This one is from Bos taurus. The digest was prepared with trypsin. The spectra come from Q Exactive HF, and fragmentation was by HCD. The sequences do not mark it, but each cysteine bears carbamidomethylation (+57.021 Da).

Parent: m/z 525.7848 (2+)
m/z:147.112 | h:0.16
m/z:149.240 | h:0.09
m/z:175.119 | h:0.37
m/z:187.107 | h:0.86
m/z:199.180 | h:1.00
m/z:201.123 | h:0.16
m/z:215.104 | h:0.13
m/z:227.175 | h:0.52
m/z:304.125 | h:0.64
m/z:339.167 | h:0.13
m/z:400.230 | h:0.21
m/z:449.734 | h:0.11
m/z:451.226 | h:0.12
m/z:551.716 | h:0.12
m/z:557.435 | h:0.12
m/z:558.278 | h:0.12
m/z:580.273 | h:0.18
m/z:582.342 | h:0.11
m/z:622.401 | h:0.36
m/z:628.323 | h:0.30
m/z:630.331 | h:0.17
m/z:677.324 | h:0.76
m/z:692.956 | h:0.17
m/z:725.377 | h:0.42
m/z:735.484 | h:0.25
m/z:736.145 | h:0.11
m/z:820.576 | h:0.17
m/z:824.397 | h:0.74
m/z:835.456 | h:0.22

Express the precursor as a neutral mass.
Evaluating 2 × (m/z − 1.00728) gives 1049.555 Da.

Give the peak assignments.
175.119 = y1 | 199.180 = a2 | 227.175 = b2 | 339.167 = y5++ | 451.226 = y3 | 580.273 = y4 | 677.324 = y5 | 824.397 = y6

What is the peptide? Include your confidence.
  LIFPEFER, 99%